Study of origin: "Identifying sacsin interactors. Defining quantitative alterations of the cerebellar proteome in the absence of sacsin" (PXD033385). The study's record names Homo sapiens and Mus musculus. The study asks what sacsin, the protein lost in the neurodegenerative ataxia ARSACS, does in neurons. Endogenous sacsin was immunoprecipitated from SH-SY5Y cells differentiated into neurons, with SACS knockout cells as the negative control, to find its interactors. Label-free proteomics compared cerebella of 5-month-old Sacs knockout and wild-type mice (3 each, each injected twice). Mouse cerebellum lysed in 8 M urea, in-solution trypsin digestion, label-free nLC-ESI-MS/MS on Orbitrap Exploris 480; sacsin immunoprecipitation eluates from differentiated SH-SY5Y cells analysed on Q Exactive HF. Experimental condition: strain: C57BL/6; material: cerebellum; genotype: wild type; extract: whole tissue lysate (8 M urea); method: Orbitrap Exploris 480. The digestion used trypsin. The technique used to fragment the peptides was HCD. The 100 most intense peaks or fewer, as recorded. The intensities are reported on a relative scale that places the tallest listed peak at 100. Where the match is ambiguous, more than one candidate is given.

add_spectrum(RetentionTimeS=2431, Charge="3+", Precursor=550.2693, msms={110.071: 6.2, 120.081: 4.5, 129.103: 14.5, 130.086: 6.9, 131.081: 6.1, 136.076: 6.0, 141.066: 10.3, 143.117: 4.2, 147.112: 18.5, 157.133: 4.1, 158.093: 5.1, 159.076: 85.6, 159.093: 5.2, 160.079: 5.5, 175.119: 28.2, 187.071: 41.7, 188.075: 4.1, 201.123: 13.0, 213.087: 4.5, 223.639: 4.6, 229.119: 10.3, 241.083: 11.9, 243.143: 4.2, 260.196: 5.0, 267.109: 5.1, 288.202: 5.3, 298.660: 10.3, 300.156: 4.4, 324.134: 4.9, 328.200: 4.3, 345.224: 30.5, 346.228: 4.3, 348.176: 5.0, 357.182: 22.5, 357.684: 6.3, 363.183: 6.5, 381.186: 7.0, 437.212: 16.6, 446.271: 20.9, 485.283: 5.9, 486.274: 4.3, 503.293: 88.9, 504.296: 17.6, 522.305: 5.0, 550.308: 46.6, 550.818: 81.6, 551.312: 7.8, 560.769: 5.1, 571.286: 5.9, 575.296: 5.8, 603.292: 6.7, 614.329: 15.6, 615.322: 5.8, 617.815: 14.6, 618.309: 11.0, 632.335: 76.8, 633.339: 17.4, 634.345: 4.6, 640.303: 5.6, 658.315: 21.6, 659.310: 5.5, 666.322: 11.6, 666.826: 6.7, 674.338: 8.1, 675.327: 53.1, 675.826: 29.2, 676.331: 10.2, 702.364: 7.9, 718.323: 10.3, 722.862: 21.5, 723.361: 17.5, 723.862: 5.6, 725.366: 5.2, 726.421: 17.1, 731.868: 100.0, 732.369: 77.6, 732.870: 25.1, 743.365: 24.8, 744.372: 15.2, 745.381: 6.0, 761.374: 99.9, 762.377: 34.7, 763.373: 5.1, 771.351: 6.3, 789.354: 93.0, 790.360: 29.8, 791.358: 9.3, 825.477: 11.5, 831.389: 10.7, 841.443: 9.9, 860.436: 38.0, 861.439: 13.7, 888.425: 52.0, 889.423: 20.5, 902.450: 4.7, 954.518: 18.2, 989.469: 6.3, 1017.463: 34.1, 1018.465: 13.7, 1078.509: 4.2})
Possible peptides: {"DALDRSMVEEGTGLR": "confident"}
Calculated mass: 1647.7886 Da
Error: -1.6 ppm
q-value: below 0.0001
Precursor neutral mass: 1647.786 Da
Order not fixed by the main ion series: D1-A2
Assigned peaks: 158.093 = y1-NH3, 159.076 = a2, 160.079 = a2 iso1, 175.119 = y1, 187.071 = b2, 188.075 = b2 iso1, 201.123 = int(LD-CO), 223.639 = y4^2, 229.119 = int(LD), 243.143 = y5-H2O^2, 288.202 = y2, 300.156 = b3, 328.200 = y3-NH3, 345.224 = y3, 346.228 = y3 iso1, 446.271 = y4, 485.283 = y5-H2O, 503.293 = y5, 504.296 = y5 iso1, 571.286 = b5, 614.329 = y6-H2O, 617.815 = y11^2, 632.335 = y6, 633.339 = y6 iso1, 634.345 = y6 iso2, 640.303 = b6-H2O, 658.315 = b6, 666.322 = y12-H2O^2, 666.826 = y12-H2O^2 iso1, 675.327 = y12^2, 675.826 = y12^2 iso1, 676.331 = y12^2 iso2, 722.862 = y13-H2O^2, 723.361 = y13-H2O^2 iso1, 723.862 = y13-H2O^2 iso2, 731.868 = y13^2, 732.369 = y13^2 iso1, 732.870 = y13^2 iso2, 743.365 = y7-H2O, 744.372 = y7-H2O iso1, 745.381 = y7-H2O iso2, 761.374 = y7, 762.377 = y7 iso1, 771.351 = b7-H2O, 789.354 = b7, 790.360 = b7 iso1, 791.358 = b7 iso2, 860.436 = y8, 861.439 = y8 iso1, 888.425 = b8, 889.423 = b8 iso1, 989.469 = a9, 1017.463 = b9, 1018.465 = b9 iso1, 1078.509 = y10